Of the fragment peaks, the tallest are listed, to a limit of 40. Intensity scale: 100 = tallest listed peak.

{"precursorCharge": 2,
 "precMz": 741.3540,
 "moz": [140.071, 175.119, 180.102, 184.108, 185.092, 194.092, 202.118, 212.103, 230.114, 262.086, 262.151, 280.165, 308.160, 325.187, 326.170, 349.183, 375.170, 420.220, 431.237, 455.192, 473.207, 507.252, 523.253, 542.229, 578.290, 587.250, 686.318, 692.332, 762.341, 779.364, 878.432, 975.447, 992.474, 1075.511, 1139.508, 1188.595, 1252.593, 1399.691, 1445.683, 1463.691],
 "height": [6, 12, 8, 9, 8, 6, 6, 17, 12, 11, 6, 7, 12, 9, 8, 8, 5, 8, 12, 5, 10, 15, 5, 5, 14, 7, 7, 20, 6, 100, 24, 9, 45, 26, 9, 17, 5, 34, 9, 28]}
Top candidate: QTLM[Oxidation]NVSNASASSR, probability 99%
Mods: oxidation on M4; Chemical formula: C57H100N20O24S; Intensity explained: 73%; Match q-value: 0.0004
Fragment ions: {"175.119": "y1", "262.151": "y2", "349.183": "y3", "420.220": "y4", "507.252": "y5", "578.290": "y6", "692.332": "y7", "779.364": "y8", "878.432": "y9", "992.474": "y10", "1139.508": "y11", "1252.593": "y12", "230.114": "b2", "975.447": "b9", "762.341": "y8-NH3", "1075.511": "y11-CH4SO", "1188.595": "y12-CH4SO", "212.103": "b2-H2O", "325.187": "b3-H2O", "326.170": "b3-NH3", "473.207": "b4-NH3", "587.250": "b5-NH3", "686.318": "b6-NH3", "202.118": "a2", "262.086": "internal M[Oxidation]N", "375.170": "internal LM[Oxidation]N"}

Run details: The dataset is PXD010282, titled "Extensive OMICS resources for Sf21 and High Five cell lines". Organisms in this study: Spodoptera frugiperda and Trichoplusia ni. Sample conditions: strain: Sf21; material: cells; extract: tryptic peptides, high pH reversed-phase prefractionated; method: MaxQuant Andromeda peak list, HCD FTMS. Cleaved with trypsin. Note that fragments of known charge are reported as if singly charged.